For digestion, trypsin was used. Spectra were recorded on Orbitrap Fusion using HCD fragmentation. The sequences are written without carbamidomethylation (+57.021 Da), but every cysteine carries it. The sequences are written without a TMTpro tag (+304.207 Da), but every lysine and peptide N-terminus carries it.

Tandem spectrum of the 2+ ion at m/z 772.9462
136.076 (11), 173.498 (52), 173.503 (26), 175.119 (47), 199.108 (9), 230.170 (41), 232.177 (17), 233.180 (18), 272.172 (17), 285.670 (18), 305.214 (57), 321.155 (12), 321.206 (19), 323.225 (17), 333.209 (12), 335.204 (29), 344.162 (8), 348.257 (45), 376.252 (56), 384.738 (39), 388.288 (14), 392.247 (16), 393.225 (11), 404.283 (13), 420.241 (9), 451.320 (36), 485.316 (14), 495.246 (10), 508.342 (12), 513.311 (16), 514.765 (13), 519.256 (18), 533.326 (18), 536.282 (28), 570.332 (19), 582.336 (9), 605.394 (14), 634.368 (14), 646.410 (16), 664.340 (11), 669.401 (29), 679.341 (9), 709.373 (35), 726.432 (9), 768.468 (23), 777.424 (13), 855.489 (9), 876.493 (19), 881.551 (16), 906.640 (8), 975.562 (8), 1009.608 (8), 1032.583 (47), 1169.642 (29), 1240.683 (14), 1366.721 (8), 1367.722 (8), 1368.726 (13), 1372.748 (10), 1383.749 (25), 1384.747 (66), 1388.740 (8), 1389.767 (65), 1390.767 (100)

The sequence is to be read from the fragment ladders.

Charge 2+ and m/z 772.9462 put the neutral mass of the precursor at 1543.878 Da.

y ladder, starting at 19.018 for water plus a proton, read from the C-terminus:
y1 175.119: +156.101 = R
y? 536.282: +361.163 = a stretch that the mass alone does not identify
y? 664.340: +128.058 = Q
y? 777.424: +113.084 = L/I
y? 876.493: +99.069 = V
y? 975.562: +99.069 = V
y? 1032.583: +57.021 = G
y? 1169.642: +137.059 = H
Interval from the last y ion to the full peptide (MH+): 375.24 = A with the terminal +304.21

b ladder, starting at 1.007 for a proton, read from the N-terminus:
b1 376.252: +375.245 = A with the terminal +304.21
b2 513.311: +137.059 = H
b3 570.332: +57.021 = G
b4 669.401: +99.069 = V
b5 768.468: +99.067 = V
b6 881.551: +113.083 = L/I
b7 1009.608: +128.057 = Q

These singly charged ions give only part of the sequence: AHGVVLQ(361.163 Da)R. L stands for leucine or isoleucine, which have the same mass.

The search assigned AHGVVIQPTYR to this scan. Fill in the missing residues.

The gap of 361.163 is PTY, calculated 361.164.
Its calculated mass is 1543.880 Da, and the precursor gives 1543.878.

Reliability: very strong, 99%
Interpreted peaks:
- immonium Y, 136.08
- y1, 175.12
- tag ion, 305.21
- y2-NH3, 321.16
- a1, 348.26
- b1, 376.25
- b5 2+, 384.74
- int HGVV, 393.23
- a2, 485.32
- b2, 513.31
- y4-NH3, 519.26
- y4, 536.28
- b3, 570.33
- y5, 664.34
- b4, 669.40
- b5, 768.47
- y6, 777.42
- y7, 876.49
- b6, 881.55
- y8, 975.56
- b7, 1009.61
- y9, 1032.58
- y10, 1169.64